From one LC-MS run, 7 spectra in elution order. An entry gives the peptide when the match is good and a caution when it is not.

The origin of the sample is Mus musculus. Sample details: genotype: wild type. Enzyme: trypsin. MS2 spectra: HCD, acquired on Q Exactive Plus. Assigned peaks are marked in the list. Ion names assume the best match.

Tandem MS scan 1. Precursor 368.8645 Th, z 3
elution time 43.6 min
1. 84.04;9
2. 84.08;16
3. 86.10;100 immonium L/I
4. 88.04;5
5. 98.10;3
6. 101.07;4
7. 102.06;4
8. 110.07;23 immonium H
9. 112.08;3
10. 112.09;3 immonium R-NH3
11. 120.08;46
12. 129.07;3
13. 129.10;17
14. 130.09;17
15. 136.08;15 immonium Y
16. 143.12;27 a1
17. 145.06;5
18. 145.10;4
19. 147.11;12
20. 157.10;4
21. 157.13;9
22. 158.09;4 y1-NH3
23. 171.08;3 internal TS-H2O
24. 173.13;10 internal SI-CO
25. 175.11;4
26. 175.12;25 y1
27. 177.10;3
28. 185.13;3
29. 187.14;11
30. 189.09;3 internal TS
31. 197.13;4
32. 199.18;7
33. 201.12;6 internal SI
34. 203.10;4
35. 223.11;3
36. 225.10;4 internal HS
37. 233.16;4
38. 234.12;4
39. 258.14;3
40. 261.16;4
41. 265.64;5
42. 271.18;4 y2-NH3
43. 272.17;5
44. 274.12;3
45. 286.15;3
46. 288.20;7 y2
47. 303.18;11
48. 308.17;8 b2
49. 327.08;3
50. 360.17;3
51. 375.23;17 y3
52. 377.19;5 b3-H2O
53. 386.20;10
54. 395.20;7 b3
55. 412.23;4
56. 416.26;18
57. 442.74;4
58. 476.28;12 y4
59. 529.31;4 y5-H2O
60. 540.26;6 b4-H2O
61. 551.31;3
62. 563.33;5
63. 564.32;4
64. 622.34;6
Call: (+57.02)-LHSYATSIR
Confidence: low, 60%
Alternative assignments: LH(+57.02)SYATSIR (very low, 15%)
Localization is not certain.
Precursor neutral mass: 1103.572 Da

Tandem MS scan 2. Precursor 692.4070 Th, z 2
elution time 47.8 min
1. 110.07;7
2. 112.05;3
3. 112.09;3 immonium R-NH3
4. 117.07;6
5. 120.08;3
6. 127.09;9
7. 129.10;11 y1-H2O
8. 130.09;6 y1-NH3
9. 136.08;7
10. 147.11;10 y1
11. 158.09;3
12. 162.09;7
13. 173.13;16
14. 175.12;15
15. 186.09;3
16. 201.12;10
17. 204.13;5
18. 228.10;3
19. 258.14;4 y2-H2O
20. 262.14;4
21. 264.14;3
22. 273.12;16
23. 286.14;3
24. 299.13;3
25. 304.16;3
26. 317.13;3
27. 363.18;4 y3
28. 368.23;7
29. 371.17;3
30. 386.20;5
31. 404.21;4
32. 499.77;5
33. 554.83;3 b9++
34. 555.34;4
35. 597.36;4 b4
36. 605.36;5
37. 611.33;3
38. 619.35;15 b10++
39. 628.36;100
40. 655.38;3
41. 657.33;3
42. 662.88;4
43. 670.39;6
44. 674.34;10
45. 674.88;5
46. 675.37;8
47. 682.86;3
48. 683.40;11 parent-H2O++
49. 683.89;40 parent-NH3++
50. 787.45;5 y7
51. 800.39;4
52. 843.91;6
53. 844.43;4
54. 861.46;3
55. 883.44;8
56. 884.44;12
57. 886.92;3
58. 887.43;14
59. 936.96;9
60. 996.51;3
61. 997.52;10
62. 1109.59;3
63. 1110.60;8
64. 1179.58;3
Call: (+57.02)-RLNRPLTLSEK
Confidence: very low, 35%
Precursor neutral mass: 1382.799 Da

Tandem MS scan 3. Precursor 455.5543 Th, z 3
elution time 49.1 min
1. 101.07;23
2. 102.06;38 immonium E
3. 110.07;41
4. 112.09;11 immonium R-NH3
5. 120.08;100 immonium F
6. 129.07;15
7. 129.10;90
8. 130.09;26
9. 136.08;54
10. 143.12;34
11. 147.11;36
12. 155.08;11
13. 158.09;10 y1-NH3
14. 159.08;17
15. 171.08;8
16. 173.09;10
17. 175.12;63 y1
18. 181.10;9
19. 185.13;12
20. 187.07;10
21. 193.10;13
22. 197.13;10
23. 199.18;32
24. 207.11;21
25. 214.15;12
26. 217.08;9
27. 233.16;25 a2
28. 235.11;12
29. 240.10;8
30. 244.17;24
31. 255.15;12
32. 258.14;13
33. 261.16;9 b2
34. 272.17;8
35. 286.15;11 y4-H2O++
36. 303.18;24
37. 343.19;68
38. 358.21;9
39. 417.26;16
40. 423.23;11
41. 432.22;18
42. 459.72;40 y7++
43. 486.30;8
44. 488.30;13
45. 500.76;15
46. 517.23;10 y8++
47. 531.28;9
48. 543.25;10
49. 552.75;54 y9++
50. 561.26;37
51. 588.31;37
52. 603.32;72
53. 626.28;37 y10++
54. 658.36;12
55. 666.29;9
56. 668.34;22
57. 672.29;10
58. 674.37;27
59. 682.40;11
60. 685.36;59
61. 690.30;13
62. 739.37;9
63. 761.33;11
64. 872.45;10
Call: LFADAEEEQ(+0.98)RR
Confidence: fairly high, 90%
Modified residues: deamidation on Q9
Backbone bonds with an ion: 5 of 10
Precursor neutral mass: 1363.641 Da

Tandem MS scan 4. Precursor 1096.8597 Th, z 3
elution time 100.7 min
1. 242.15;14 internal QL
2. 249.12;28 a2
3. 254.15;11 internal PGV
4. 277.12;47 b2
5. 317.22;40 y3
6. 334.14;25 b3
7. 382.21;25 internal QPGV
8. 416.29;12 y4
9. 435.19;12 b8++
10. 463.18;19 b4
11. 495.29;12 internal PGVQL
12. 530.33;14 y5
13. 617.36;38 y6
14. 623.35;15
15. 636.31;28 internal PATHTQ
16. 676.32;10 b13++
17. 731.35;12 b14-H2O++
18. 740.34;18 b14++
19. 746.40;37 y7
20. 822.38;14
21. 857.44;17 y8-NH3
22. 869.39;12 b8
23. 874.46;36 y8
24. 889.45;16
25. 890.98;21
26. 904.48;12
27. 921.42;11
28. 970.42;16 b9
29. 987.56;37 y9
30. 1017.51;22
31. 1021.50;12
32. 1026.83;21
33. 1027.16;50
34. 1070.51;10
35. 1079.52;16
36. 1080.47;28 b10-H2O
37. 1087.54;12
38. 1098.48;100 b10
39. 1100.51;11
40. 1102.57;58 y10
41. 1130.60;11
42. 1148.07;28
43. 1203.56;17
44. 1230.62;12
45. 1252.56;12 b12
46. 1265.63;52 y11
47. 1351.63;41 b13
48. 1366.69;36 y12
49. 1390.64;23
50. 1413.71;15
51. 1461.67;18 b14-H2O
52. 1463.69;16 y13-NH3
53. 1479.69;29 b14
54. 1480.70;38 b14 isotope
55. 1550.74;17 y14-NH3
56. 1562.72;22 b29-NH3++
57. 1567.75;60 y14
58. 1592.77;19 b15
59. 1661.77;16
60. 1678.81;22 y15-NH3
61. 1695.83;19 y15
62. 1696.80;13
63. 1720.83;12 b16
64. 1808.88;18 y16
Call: FEGEPATHTQPGVQLQSNTYDLQESNVGLK at M+1
Confidence: low, 55%
Alternative assignments: FEGEPATHTQPGVQLQ(+0.98)SNTYDLQESNVGLK (very low, 30%)
A deamidated peptide is hard to tell from a heavier isotope of the unmodified one.
Precursor neutral mass: 3287.557 Da (M+1 peak)

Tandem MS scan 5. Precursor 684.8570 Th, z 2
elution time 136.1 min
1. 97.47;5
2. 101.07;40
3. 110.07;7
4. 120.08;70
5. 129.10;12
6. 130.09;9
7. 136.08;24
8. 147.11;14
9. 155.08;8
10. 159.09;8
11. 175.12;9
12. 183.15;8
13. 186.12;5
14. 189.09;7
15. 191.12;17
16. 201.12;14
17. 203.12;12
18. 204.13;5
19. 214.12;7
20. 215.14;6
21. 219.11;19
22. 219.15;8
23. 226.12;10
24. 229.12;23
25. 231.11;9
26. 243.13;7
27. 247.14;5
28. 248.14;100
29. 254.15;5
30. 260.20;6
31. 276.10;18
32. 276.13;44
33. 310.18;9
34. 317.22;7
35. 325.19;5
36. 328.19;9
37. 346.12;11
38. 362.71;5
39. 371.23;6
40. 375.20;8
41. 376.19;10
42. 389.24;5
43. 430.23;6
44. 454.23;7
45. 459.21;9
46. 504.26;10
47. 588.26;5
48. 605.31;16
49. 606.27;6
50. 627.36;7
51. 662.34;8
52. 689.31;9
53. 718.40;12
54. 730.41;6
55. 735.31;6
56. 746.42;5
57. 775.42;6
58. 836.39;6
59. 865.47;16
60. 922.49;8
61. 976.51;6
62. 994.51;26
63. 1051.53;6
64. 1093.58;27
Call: unidentified
Precursor neutral mass: 1367.699 Da

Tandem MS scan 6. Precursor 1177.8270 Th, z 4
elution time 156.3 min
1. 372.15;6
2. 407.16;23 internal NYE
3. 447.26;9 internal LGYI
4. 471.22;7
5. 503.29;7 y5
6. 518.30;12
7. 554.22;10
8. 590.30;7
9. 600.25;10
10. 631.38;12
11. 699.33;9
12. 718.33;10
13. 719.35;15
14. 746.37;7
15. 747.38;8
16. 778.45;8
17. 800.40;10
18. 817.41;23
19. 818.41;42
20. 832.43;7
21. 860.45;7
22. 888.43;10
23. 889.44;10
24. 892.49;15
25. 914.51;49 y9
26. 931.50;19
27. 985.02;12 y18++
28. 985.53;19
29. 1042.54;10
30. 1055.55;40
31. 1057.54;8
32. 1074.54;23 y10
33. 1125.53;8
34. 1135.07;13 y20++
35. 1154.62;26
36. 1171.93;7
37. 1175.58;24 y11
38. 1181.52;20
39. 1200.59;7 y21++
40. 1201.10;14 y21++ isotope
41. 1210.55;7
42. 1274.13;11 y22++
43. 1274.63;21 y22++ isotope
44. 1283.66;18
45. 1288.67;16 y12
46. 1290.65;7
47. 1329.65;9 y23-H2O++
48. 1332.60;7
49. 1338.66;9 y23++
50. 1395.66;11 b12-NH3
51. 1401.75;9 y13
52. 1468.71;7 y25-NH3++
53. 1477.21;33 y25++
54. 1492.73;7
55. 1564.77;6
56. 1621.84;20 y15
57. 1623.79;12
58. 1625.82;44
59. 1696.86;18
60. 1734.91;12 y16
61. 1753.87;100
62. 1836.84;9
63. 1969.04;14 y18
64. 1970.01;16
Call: FC(+57.02)TGLTQ(+0.98)IETLFKSKNYEFMWNPHLGYILTC(+57.02)PSNLGTGLR
Confidence: very low, 35%
Alternative assignments: FC(+57.02)TGLTQIETLFKSKNYEFMWNPHLGYILTC(+57.02)PSNLGTGLR at M+1 (very low, 30%); FC(+57.02)TGLTQIETLFKSKN(+0.98)YEFMWNPHLGYILTC(+57.02)PSNLGTGLR (very low, 15%); FC(+57.02)TGLTQIETLFKSKNYEFMWN(+0.98)PHLGYILTC(+57.02)PSNLGTGLR (very low, 10%)
A deamidated peptide is hard to tell from a heavier isotope of the unmodified one.
Precursor neutral mass: 4707.279 Da

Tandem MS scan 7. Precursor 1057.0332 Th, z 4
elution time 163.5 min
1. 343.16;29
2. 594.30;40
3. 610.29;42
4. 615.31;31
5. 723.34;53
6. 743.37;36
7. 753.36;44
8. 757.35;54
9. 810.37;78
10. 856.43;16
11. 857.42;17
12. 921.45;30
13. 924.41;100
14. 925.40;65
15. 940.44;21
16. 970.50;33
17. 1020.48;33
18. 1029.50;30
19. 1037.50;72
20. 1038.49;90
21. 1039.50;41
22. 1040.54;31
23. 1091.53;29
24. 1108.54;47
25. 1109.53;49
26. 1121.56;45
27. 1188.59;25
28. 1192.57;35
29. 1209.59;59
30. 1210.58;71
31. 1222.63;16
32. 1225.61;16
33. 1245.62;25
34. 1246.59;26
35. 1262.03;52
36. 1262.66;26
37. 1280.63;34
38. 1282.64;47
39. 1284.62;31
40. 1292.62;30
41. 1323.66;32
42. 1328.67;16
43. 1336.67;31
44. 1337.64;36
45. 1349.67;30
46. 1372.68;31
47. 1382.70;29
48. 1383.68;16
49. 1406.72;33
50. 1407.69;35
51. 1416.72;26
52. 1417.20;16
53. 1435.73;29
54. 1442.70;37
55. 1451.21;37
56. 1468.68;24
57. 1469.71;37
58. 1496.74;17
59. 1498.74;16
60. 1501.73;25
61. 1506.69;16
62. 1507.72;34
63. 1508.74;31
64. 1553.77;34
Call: no confident match
Precursor neutral mass: 4224.104 Da